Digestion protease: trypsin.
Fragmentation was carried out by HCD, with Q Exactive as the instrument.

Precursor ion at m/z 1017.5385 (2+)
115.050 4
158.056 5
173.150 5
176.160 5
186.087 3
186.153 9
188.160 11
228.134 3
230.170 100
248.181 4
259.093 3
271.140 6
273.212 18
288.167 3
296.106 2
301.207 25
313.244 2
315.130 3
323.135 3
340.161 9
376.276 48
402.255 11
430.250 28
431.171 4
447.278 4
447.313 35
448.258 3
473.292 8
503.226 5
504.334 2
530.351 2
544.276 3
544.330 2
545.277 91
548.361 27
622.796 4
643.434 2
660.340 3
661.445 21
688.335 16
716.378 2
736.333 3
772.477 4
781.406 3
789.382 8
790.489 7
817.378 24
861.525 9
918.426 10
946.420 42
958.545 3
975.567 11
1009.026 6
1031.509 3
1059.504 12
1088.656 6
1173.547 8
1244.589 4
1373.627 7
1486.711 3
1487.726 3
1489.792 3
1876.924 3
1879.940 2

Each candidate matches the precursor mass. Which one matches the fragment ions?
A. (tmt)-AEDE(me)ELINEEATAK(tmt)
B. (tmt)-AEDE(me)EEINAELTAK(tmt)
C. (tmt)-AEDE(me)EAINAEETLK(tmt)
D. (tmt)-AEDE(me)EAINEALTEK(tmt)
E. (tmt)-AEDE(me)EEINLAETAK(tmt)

B, i.e. (tmt)-AEDE(me)EEINAELTAK(tmt).

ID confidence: 90%
Matched peaks: 186.087 (internal NA) | 228.134 (internal IN) | 230.170 (whole tag) | 259.093 (internal DE(me)) | 273.212 (a1) | 301.207 (b1) | 315.130 (internal NAE) | 376.276 (y1) | 402.255 (a2) | 430.250 (b2) | 447.313 (y2) | 530.351 (y3-H2O) | 545.277 (b3) | 548.361 (y3) | 643.434 (y4-H2O) | 660.340 (a4) | 661.445 (y4) | 688.335 (b4) | 772.477 (y5-H2O) | 789.382 (a5) | 790.489 (y5) | 817.378 (b5) | 861.525 (y6) | 918.426 (a6) | 946.420 (b6) | 958.545 (y7-NH3) | 975.567 (y7) | 1009.026 (precursor-NH3++) | 1031.509 (a7) | 1059.504 (b7) | 1088.656 (y8) | 1173.547 (b8) | 1244.589 (b9) | 1373.627 (b10) | 1486.711 (b11) | 1487.726 (b11 iso1) | 1489.792 (y11)